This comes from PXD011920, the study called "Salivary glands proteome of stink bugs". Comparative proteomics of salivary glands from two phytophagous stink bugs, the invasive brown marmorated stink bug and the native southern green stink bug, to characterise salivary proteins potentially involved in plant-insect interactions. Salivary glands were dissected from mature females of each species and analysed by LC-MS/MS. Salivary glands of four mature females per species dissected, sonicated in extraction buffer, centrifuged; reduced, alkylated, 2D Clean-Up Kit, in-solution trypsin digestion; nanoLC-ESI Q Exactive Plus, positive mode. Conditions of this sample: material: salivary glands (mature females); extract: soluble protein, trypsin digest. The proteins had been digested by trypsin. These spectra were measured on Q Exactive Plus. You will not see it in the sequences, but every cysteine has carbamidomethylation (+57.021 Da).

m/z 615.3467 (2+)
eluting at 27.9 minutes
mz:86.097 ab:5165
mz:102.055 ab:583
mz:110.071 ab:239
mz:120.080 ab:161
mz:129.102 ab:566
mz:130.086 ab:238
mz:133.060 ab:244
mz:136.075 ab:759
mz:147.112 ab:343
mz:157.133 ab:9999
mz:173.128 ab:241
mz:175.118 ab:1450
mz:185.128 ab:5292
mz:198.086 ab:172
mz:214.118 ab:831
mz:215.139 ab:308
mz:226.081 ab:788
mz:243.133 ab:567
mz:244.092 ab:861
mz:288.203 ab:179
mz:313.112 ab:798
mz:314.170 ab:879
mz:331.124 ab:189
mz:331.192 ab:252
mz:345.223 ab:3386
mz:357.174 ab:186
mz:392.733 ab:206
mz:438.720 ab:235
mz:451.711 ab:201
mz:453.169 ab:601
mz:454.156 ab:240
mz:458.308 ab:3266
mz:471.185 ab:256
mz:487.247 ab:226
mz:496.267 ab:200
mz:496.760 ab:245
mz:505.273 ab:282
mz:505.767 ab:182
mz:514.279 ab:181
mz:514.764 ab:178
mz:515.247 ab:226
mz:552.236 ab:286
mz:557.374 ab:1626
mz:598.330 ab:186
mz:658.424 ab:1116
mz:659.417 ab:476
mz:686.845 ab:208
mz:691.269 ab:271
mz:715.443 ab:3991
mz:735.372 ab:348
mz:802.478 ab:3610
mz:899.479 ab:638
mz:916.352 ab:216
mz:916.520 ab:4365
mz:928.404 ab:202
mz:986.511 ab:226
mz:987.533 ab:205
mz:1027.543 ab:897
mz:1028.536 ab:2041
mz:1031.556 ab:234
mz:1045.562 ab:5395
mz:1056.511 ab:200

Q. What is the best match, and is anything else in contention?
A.
1. AIENSGTVIGLR: secure

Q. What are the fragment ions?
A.
86.097 L/I immonium
102.055 E immonium
157.133 a(2)
175.118 y(1)
185.128 b(2)
215.139 int(IE-CO)
226.081 int(EN-H2O)
243.133 int(IE)
244.092 int(EN)
288.203 y(2)
313.112 int(ENS-H2O)
314.170 b(3)
331.124 int(ENS)
345.223 y(3)
357.174 int(IEN)
392.733 y(8)-H2O^2
458.308 y(4)
487.247 a(5)
514.279 y(10)-H2O^2
515.247 b(5)
557.374 y(5)
658.424 y(6)
715.443 y(7)
802.478 y(8)
916.520 y(9)
1027.543 y(10)-H2O
1028.536 y(10)-NH3
1045.562 y(10)

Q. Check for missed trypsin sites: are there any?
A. Count: 0.

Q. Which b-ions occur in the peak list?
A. b2, b3 and b5.

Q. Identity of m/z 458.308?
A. The peak at m/z 458.308 belongs to y(4), i.e. the last 4 residues (IGLR), charge 1+.